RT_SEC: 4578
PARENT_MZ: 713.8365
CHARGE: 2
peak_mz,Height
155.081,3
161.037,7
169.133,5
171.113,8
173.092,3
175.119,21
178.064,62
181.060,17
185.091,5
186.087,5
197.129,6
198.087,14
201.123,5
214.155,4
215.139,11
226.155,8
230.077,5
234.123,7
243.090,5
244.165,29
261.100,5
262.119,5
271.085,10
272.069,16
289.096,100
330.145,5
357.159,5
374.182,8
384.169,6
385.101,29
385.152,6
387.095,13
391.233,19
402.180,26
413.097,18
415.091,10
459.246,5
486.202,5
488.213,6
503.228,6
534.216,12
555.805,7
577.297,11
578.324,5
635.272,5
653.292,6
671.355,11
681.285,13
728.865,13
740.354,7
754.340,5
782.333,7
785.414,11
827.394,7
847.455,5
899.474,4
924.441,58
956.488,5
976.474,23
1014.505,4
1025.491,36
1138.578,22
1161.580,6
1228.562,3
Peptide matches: {"C[+57.0215]QITPSYGEFPK": 0.99}
Mods: carbamidomethylation on C1
Molecular formula: C64H95N15O20S
Theoretical neutral mass: 1425.6599 Da
Cleavages seen: 8 of 11
Organism: Ruegeria pomeroyi
Neutral mass: 1425.658 Da
Peak assignments: y2 at 244.165, y3 at 391.233, y5 at 577.297, y6 at 740.354, y7 at 827.394, y8 at 924.441, y9 at 1025.491, y10 at 1138.578, b2 at 289.096, b3 at 402.180, b4 at 503.228, y2-H2O at 226.155, b2-H2O at 271.085, b2-NH3 at 272.069, b3-H2O at 384.169, b3-NH3 at 385.152, b4-NH3 at 486.202, a2 at 261.100, a3 at 374.182, PS internal at 185.091, IT-H2O internal at 197.129, IT internal at 215.139, PSYGE internal at 534.216, PSYGEF internal at 681.285

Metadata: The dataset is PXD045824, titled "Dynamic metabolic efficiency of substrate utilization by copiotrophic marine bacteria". Species in the dataset: Alteromonas macleodii and Ruegeria pomeroyi DSS-3. Sample details: strain: DSS-3; material: cells; medium: acetate. Digested with trypsin. Instrument: Orbitrap Fusion.